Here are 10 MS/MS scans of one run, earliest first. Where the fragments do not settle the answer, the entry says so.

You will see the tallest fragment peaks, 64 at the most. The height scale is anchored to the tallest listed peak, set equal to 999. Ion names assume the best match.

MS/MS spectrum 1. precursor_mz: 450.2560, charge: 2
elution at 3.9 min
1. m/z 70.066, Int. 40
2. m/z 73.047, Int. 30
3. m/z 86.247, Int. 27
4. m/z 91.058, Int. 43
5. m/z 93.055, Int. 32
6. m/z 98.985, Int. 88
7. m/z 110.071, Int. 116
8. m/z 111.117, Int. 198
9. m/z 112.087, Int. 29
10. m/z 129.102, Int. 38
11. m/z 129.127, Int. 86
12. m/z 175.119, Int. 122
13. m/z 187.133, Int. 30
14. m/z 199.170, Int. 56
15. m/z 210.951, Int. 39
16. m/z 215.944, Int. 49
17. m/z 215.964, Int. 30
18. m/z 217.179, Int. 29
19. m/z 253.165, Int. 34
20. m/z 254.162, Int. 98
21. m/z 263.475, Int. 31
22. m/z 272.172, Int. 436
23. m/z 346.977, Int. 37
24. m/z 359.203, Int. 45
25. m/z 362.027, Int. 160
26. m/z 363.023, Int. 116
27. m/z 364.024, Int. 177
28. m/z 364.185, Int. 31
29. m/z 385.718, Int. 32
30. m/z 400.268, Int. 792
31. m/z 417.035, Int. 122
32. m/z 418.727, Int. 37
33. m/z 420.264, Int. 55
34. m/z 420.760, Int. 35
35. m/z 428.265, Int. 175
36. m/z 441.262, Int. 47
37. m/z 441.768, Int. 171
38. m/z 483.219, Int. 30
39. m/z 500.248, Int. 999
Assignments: no assignments
Match: no confident match

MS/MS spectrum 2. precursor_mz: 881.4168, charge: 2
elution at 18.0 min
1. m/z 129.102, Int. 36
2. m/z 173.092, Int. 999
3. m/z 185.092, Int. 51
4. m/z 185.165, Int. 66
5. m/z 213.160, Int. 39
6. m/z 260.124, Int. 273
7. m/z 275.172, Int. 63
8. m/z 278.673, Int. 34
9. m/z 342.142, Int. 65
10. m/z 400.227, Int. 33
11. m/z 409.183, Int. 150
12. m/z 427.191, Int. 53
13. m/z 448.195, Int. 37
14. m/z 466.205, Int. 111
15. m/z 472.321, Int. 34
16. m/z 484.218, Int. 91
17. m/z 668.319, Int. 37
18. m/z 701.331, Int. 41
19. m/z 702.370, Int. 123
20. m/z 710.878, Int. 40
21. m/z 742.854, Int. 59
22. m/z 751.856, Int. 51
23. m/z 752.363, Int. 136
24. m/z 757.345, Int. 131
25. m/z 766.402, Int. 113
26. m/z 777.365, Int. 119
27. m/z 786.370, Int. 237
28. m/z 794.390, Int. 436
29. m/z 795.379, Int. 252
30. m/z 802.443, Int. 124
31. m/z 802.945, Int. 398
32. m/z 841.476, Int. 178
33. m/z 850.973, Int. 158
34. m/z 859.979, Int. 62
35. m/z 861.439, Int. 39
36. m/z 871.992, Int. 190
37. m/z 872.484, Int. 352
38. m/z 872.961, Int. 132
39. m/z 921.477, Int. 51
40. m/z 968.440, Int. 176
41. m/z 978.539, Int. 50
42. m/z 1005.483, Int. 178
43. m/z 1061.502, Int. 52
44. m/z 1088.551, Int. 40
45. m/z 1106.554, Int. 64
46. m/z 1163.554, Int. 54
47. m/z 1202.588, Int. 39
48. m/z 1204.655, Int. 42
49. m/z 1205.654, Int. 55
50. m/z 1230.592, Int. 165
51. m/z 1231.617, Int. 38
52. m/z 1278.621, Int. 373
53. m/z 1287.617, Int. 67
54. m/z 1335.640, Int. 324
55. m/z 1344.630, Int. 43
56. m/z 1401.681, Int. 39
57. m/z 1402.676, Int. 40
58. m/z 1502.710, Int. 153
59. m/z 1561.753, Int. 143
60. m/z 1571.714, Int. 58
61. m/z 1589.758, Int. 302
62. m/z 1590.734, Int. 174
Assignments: no assignments
Match: not identified

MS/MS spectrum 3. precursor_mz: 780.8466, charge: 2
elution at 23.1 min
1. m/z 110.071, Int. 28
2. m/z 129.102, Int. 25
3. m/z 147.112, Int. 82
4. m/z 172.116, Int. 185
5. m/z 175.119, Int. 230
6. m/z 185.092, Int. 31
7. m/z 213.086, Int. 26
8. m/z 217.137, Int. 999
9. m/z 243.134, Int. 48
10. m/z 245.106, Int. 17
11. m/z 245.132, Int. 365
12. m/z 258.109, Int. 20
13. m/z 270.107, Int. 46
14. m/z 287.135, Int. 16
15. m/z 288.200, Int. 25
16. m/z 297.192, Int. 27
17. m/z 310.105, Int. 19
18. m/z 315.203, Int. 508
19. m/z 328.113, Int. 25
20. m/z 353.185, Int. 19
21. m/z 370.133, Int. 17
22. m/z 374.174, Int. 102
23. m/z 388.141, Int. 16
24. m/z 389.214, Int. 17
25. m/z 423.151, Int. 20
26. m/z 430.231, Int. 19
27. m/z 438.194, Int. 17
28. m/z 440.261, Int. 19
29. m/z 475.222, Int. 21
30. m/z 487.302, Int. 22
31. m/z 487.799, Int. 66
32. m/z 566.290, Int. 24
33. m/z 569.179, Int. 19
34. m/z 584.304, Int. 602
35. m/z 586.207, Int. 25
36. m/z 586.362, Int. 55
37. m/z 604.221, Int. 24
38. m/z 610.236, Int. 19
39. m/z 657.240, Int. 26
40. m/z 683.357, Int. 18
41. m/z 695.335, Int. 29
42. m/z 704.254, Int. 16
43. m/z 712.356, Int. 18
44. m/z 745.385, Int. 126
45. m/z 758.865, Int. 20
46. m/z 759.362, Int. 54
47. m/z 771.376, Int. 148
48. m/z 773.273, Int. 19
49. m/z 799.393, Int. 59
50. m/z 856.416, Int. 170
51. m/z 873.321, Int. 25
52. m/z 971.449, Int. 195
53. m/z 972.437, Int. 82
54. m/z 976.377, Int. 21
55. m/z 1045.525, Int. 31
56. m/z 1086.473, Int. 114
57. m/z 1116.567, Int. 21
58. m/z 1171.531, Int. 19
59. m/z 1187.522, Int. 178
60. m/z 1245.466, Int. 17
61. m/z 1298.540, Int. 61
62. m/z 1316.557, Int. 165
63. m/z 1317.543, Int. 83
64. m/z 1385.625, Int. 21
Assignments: no assignments
Match: no confident match

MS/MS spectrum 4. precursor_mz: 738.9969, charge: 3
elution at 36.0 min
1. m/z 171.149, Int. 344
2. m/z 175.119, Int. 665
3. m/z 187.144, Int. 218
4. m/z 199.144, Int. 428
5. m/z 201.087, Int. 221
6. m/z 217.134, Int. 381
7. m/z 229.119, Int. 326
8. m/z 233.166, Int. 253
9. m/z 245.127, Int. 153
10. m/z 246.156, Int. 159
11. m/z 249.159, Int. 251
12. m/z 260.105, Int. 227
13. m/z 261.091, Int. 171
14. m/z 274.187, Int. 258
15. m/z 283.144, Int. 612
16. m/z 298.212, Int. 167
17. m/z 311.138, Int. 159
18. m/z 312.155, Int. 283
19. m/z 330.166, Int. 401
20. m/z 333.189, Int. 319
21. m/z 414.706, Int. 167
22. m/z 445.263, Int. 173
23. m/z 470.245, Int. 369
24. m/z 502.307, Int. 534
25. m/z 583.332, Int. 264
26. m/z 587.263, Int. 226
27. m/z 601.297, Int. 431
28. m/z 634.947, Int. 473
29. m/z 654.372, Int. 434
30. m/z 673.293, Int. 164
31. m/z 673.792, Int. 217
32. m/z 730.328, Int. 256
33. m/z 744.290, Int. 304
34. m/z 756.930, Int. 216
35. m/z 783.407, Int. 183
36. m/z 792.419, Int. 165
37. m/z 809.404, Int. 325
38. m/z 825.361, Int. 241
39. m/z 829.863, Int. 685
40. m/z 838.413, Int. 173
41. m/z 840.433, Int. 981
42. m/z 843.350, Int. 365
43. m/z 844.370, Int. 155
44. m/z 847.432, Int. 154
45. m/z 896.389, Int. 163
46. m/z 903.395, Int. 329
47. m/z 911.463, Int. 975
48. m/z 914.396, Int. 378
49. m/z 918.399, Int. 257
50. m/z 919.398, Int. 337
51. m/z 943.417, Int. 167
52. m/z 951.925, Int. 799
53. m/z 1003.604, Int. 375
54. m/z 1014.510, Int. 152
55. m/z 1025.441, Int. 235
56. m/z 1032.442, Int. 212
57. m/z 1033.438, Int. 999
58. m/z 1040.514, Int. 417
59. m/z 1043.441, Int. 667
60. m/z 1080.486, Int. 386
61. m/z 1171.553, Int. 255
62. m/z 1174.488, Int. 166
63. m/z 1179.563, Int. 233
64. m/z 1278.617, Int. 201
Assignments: no assignments
Match: unassigned

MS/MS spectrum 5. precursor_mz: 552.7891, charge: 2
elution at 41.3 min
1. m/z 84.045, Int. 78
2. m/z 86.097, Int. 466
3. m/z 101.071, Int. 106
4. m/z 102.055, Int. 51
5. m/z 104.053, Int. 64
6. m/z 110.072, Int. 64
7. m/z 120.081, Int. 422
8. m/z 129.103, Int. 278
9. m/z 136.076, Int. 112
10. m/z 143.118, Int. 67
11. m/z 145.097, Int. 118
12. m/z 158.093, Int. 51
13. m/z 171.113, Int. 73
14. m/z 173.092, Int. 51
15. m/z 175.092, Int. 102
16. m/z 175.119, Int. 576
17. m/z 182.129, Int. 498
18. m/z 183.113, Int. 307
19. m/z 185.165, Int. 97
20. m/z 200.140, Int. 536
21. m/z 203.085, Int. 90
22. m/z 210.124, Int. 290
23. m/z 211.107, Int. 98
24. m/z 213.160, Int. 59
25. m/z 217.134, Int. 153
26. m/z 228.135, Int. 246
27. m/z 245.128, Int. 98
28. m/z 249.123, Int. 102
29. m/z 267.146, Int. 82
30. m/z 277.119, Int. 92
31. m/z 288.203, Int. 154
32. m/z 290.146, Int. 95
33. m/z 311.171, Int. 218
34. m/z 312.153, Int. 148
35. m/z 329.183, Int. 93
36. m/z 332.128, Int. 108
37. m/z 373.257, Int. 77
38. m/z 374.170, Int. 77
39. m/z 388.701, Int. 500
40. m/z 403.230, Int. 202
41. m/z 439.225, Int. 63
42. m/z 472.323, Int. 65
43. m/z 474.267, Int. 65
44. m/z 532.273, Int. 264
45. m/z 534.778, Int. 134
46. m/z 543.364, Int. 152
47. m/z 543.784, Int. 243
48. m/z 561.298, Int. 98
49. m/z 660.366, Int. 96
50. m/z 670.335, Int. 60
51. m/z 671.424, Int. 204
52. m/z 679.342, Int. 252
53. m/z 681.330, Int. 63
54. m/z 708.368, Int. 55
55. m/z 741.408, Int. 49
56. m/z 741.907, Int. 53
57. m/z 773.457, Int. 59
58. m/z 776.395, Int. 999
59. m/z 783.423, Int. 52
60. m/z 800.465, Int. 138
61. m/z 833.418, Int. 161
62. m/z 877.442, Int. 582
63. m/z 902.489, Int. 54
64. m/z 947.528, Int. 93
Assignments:
- y_1, 175.119
- y_2, 290.146
- y_3, 403.230
- y_4, 532.273
- y_5, 679.342
- y_6, 776.395
- y_6 2+, 388.701
- y_7, 877.442
- y_7 2+, 439.225
- b_2, 228.135
- b_3, 329.183
- y_1-NH3, 158.093
- b_2-H2O, 210.124
- b_2-NH3, 211.107
- b_3-H2O, 311.171
- b_3-NH3, 312.153
- a_1, 101.071
- a_2, 200.140
- p-H2O 2+, 543.784
- internal PF-CO, 217.134
- internal PF, 245.128
- internal FE-CO, 249.123
- internal FE, 277.119
- internal PFE, 374.170
- imm(E-H2O), 84.045
- imm(L/I), 86.097
- imm(E), 102.055
- imm(F), 120.081
Match: QVTPFEIDR
Probability correct: 99%

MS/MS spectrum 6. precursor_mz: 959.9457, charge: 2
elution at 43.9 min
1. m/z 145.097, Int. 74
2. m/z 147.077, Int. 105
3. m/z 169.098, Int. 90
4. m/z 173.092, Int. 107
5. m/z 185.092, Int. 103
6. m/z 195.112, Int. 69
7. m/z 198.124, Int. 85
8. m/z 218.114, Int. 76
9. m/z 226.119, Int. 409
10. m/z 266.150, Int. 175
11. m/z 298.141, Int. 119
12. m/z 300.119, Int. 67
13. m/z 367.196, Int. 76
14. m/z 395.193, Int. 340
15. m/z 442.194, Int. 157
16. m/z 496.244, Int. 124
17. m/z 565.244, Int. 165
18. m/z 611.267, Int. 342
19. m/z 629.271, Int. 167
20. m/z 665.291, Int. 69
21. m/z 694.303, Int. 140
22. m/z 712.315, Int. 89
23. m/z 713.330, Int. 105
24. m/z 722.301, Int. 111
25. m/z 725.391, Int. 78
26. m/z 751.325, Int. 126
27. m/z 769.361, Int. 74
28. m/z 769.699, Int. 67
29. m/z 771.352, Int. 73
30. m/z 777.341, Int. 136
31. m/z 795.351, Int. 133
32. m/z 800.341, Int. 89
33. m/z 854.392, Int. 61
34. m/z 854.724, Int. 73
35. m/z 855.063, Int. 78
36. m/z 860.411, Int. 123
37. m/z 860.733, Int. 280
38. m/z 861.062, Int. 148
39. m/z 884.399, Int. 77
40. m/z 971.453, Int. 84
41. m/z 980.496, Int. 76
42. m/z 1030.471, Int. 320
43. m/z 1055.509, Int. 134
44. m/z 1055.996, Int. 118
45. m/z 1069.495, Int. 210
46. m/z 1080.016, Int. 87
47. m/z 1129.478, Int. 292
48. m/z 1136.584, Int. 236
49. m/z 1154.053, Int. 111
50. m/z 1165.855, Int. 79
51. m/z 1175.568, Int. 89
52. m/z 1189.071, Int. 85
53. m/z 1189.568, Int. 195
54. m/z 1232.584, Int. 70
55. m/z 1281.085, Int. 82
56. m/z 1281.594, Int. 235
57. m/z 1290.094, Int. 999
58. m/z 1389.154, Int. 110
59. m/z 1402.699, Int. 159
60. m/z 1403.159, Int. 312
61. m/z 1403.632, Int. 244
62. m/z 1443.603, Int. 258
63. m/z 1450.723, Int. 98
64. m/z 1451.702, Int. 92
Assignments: no assignments
Match: none found

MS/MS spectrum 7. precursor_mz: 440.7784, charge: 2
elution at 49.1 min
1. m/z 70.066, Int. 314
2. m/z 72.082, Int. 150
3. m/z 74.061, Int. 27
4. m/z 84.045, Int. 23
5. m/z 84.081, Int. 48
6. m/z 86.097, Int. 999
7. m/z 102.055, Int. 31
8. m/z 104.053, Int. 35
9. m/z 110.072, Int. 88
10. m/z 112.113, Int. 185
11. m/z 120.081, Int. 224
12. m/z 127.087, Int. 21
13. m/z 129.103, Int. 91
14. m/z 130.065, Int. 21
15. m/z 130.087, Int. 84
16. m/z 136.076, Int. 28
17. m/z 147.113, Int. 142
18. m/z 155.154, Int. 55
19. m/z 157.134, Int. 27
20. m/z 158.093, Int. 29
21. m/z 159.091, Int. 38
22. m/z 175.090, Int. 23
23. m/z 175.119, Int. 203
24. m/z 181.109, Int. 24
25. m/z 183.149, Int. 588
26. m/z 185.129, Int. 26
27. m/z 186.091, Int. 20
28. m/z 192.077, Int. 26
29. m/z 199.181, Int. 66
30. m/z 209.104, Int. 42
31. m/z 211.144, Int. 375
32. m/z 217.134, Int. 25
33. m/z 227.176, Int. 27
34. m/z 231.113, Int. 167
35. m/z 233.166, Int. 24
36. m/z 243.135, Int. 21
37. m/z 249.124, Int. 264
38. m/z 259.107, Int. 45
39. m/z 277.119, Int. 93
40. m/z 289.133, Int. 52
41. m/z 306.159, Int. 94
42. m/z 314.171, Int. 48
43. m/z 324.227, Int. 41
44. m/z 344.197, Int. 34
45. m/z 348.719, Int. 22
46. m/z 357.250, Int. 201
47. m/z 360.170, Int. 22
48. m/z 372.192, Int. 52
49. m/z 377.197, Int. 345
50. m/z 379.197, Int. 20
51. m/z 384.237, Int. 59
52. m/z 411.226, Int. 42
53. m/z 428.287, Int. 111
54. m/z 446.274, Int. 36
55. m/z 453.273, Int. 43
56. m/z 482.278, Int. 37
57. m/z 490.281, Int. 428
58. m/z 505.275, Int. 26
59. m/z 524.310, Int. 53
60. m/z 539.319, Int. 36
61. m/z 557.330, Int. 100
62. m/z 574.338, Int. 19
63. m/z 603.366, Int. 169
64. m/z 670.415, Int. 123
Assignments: no assignments
Match: not identified

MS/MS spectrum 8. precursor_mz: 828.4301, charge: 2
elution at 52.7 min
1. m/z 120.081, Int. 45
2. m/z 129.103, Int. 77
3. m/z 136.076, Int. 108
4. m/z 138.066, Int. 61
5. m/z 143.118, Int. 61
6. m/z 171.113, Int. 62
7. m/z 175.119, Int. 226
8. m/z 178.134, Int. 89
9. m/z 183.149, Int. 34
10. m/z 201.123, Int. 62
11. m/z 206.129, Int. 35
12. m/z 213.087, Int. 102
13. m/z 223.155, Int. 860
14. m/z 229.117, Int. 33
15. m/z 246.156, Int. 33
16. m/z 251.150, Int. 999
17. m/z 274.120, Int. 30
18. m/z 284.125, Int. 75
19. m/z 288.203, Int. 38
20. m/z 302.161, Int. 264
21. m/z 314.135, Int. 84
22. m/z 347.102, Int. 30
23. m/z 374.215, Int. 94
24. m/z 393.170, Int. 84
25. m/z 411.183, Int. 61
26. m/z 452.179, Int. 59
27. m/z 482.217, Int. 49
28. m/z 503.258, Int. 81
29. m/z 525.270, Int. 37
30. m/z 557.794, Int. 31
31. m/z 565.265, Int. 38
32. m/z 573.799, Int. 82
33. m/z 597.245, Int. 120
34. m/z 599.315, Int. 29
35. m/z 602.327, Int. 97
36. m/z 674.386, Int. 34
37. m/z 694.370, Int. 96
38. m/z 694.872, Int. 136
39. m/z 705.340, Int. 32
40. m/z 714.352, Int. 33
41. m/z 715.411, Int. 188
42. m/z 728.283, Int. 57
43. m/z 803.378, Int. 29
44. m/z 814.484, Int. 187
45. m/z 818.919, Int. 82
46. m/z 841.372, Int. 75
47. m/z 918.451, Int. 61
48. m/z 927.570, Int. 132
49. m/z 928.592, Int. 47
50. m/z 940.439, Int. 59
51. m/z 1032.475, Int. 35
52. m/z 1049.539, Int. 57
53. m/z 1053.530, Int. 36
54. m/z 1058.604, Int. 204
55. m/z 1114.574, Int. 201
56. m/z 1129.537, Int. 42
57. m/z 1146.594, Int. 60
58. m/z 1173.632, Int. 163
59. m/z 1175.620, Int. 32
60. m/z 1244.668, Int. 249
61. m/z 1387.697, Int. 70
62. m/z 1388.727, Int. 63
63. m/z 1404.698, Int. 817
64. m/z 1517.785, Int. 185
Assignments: no assignments
Match: no peptide assigned

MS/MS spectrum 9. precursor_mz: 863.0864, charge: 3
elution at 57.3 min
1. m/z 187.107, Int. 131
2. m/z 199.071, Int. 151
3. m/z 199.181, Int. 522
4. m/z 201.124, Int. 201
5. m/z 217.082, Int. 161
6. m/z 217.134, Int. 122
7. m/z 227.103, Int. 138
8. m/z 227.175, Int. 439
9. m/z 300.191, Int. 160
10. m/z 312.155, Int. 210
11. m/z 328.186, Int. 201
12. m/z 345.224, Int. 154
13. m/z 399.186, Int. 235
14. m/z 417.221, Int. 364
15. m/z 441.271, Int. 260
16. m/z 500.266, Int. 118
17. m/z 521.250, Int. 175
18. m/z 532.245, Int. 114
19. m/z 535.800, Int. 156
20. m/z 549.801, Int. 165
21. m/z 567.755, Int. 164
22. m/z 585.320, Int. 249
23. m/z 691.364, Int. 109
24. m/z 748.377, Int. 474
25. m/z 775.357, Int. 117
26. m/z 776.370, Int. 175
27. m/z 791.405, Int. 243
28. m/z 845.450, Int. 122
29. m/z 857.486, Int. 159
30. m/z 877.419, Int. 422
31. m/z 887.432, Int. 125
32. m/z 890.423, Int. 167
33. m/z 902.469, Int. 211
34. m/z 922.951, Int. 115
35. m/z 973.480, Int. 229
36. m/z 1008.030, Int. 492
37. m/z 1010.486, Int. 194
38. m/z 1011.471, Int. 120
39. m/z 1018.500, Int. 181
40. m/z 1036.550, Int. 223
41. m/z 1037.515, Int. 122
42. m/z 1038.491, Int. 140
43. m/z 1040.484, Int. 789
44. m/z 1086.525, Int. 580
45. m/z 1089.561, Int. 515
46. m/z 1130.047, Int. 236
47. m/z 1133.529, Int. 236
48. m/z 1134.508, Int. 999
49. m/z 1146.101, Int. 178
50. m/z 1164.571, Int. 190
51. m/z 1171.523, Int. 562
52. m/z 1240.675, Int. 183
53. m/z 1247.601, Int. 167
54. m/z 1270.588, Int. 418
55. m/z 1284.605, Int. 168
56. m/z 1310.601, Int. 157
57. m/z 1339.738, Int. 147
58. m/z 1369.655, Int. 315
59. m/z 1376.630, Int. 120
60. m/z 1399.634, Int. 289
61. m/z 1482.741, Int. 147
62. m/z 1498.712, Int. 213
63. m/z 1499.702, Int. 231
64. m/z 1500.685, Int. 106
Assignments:
- y_12, 1310.601
- b_7, 791.405
- b_10, 1164.571
- y_7-H2O 2+, 417.221
- y_16-NH3 2+, 890.423
- y_18-NH3 2+, 1011.471
- b_5-NH3, 532.245
- b_9-NH3, 1018.500
- b_21-H2O 2+, 1133.529
Match: TRFSGLEPFEIGEDTGFVMIGER
Probability correct: 60%
Likely also present: LIVDLMYEGGISQMR, 2+, precursor 862.94. Ions: b_2 227.175, b_4 441.271, y_4 521.250, y_7 748.377, y_8 877.419, y_9 1040.484, y_10 1171.523, y_11 1284.605, y_12 1399.634, y_13 1498.712

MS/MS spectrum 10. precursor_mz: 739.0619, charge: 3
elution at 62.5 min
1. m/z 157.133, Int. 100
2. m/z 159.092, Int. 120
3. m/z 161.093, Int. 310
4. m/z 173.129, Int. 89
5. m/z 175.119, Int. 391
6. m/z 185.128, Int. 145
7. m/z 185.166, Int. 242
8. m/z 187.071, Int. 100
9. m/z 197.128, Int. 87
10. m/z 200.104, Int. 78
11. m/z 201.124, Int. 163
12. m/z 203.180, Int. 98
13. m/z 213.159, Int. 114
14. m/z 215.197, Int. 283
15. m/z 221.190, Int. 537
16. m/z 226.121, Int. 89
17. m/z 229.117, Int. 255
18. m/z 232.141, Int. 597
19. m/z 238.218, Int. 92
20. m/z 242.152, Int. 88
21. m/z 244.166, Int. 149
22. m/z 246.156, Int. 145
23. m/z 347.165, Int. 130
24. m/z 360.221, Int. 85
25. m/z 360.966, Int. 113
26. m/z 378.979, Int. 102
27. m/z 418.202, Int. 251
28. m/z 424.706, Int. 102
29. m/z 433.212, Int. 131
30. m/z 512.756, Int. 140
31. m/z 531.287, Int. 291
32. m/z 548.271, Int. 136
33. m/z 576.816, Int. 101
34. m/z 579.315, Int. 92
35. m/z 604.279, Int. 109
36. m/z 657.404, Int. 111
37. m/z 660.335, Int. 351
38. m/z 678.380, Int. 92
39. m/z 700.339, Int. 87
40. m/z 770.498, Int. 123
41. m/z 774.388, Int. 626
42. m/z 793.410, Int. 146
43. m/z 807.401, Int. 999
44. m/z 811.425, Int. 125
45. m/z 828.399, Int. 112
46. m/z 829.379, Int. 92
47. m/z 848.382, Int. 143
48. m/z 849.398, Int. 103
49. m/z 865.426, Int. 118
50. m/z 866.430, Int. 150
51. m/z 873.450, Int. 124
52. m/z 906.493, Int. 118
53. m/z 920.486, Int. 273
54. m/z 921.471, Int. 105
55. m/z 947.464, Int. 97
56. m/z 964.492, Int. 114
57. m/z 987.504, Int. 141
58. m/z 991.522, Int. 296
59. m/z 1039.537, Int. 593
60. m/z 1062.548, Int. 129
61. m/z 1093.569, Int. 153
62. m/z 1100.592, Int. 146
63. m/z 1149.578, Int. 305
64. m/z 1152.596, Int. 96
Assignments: no assignments
Match: none found
Several fragments fit a peptide of similar m/z: VLGAAGGGIDLDLAALFELADGR, 3+, precursor 738.73. Ions: y_1 175.119, b_2 213.159, y_2 232.141, y_3 347.165, y_4 418.202, y_5 531.287, y_6 660.335, y_7 807.401, y_8 920.486, y_9 991.522, b_12 1039.537

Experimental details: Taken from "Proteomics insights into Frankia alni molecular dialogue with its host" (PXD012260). Source organism: Frankia alni ACN14a. The digest was prepared with trypsin. The data come from Q Exactive.